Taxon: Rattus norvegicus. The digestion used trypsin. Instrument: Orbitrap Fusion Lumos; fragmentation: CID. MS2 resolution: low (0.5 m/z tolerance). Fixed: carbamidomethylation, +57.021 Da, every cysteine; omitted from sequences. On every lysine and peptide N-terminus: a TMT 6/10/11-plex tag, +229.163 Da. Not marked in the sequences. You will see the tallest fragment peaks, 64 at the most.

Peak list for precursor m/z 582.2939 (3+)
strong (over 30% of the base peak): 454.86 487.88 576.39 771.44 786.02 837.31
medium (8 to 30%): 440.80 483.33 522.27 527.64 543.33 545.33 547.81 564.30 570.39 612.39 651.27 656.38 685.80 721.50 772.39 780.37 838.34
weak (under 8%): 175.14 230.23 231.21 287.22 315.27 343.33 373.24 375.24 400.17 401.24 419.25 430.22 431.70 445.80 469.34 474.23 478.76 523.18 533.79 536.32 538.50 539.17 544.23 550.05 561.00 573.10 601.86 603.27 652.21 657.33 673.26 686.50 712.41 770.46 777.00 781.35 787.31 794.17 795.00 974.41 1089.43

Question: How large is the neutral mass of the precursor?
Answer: 1743.860 Da, calculated as (m/z − 1.00728) × 3.

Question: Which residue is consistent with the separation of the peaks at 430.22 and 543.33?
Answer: Subtraction gives 113.11, which matches the residue mass of leucine or isoleucine (L/I) (113.08).

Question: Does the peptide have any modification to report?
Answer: No modification to report.

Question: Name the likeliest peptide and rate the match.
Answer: EALIDHGEEFAER, 99%

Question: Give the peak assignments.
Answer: 576.39 is p-H2O(3+) | 771.44 is b5 | 837.31 is y7 | 487.88 is y8(2+) | 454.86 is b6(2+) | 786.02 is b12(2+) | 483.33 is b7(2+) | 612.39 is b9(2+) | 547.81 is b8(2+) | 543.33 is b3 | 780.37 is y6 | 651.27 is y5 | 656.38 is b4 | 838.34 is y7 isotope | 522.27 is y4 | 772.39 is b5 isotope | 545.33 is y9(2+) | 721.50 is b11(2+) | 685.80 is b10(2+) | 974.41 is y8 | 430.22 is b2 | 375.24 is y3 | 419.25 is y7(2+) | 781.35 is y6 isotope | 1089.43 is y9 | 175.14 is y1 | 601.86 is y10(2+) | 523.18 is y4 isotope | 652.21 is y5 isotope | 657.33 is b4 isotope | 544.23 is b3 isotope

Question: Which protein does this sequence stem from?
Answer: Cytochrome P450 2C6 (Cyp2c6, P05178), residues 85 to 97; it is shared, with other genes numbering 3.